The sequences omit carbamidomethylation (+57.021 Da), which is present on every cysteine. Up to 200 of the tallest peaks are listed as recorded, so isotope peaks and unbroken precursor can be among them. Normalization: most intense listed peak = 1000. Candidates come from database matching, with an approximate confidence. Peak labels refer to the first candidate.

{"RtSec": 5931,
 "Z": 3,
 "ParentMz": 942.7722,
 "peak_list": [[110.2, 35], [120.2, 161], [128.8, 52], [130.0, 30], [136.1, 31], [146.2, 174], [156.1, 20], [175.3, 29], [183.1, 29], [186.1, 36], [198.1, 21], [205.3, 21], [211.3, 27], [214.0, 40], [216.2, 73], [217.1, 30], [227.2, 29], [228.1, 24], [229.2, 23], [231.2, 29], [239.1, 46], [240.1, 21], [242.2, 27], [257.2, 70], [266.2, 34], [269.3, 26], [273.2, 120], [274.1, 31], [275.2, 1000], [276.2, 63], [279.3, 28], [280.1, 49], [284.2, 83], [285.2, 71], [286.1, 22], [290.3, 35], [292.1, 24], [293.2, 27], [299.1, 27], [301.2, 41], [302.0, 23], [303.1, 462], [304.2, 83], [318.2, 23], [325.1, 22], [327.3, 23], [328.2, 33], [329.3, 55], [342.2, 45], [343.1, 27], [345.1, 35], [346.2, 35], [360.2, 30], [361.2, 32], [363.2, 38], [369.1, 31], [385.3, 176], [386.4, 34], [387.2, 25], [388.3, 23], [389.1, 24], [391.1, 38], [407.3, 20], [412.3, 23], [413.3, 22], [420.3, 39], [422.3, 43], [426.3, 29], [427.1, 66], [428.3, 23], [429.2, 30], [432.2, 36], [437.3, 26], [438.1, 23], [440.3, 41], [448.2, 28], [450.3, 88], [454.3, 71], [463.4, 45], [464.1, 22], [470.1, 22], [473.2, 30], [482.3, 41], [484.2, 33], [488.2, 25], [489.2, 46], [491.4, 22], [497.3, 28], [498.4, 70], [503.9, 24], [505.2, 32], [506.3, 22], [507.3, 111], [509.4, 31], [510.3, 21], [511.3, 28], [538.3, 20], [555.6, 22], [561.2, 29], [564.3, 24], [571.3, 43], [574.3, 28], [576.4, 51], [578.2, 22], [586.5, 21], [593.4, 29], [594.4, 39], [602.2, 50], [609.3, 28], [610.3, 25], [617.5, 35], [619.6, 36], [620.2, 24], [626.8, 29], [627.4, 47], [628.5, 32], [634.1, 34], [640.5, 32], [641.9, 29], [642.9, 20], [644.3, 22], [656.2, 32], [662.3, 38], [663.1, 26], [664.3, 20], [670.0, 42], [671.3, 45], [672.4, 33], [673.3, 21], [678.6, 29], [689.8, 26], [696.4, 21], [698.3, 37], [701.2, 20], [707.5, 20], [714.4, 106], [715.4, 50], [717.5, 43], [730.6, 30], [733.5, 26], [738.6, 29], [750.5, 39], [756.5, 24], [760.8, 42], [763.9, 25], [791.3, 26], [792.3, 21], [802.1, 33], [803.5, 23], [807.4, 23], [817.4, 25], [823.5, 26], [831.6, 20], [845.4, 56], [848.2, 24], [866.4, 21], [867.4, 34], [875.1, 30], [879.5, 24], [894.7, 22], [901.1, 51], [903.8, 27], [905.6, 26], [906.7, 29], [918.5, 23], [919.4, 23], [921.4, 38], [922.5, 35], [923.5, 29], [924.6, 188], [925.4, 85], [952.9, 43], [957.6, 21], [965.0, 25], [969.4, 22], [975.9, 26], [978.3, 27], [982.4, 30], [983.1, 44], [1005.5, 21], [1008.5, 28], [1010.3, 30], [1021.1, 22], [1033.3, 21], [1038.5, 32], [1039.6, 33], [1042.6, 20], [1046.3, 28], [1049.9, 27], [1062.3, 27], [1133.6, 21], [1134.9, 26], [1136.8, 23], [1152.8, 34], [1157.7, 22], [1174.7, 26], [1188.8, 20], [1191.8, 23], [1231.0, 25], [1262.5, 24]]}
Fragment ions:
* 284.2 = y2 +HK
* 385.3 = y3 +T
* 498.4 = y4 +I
* 627.4 = y5 +E
* 714.4 = y6 +S
* 924.6 = y8 +PL
* 156.1 = b1 +[+26.0157]-E
* 303.1 = b2 +F
* 450.3 = b3 +F
* 507.3 = b4 +G
* 594.4 = b5 +S
* 275.2 = a2
* 120.2 = imm. F
* 386.4 = y3+i
* 715.4 = y6+i
* 925.4 = y8+i
Top hit: [+26.0157]-EFFGSSQLSQFM[+15.9949]DQNNPLSEITHK (confidence 0.85) or other (confidence 0.15)
Mods: an acetaldehyde adduct on the N-terminus and oxidation on M12 | Precursor mass error: -0.7 ppm | Bond coverage: 11 of 23 | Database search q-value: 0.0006 | Neutral mass: 2825.295 Da

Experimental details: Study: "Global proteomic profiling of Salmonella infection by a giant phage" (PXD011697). Experimental condition: organism: Salmonella enterica serovar Typhimurium; material: cells; medium: M9CA medium with glucose. Proteins were proteolysed with trypsin. Spectrometer: Orbitrap Fusion Lumos. Low-resolution MS/MS; allow 0.5 m/z on fragment masses.